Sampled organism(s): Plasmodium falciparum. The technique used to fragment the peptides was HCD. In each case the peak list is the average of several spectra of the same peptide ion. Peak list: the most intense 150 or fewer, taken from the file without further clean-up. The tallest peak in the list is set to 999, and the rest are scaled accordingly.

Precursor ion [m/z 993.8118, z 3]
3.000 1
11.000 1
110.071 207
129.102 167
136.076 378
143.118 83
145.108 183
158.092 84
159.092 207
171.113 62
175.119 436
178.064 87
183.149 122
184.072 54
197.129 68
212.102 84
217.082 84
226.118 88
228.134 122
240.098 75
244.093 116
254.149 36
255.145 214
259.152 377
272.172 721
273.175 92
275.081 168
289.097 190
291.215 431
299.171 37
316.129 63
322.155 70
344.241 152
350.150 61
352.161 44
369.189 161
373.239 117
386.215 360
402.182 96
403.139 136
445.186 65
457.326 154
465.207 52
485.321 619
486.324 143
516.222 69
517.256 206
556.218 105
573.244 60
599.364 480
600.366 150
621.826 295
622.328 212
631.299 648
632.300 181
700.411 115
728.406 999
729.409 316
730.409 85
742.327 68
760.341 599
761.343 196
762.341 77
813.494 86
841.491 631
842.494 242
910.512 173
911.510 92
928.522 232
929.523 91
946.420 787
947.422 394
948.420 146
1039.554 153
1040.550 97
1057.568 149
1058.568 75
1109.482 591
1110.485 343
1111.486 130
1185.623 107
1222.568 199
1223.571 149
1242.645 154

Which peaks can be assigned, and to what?
175.119 y1, 272.172 y2, 386.215 y3, 517.256 y4, 631.299 y5, 760.341 y6, 946.420 y7, 1109.482 y8, 1222.568 y9, 259.152 b1, 485.321 b3, 599.364 b4, 728.406 b5, 841.491 b6, 928.522 b7, 1057.568 b8, 1185.623 b9, 1242.645 b10, 158.092 y1-NH3, 255.145 y2-NH3, 369.189 y3-NH3, 742.327 y6-H2O, 910.512 b7-H2O, 1039.554 b8-H2O, 344.241 a2, 457.326 a3, 700.411 a5, 813.494 a6, 143.118 internal GL-CO, 171.113 internal GL, 212.102 internal NP, 217.082 internal SE, 228.134 internal IN, 244.093 internal NE, 275.081 internal NC[Carbamidomethyl], 289.097 internal C[Carbamidomethyl]Q, 299.171 internal QGL, 316.129 internal WE, 322.155 internal YW-CO, 350.150 internal YW, 402.182 internal C[Carbamidomethyl]QL, 403.139 internal NC[Carbamidomethyl]Q, 445.186 internal GLNC[Carbamidomethyl], 516.222 internal LNC[Carbamidomethyl]Q, 136.076 Imm-Y, 159.092 Imm-W, 145.108 intact tag, 273.175 y2 iso1, 486.324 b3 iso1, 600.366 b4 iso1, 632.300 y5 iso1, 729.409 b5 iso1, 730.409 b5 iso2, 761.343 y6 iso1, 762.341 y6 iso2, 842.494 b6 iso1, 911.510 b7-H2O iso1, 929.523 b7 iso1, 947.422 y7 iso1, 948.420 y7 iso2, 1040.550 b8-H2O iso1, 1058.568 b8 iso1, 1110.485 y8 iso1, 1111.486 y8 iso2, 1223.571 y9 iso1

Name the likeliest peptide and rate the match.
[iTRAQ4plex]-NIINELSEQGLNC[Carbamidomethyl]QLYWENMNPR (almost certain, 99%)

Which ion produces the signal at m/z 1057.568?
m/z 1057.568 corresponds to b8, i.e. the first 8 residues (NIINELSE), charge 1+.

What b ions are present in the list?
b1, b3, b4, b5, b6, b7, b8, b9 and b10.

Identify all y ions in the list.
y1, y2, y3, y4, y5, y6, y7, y8 and y9.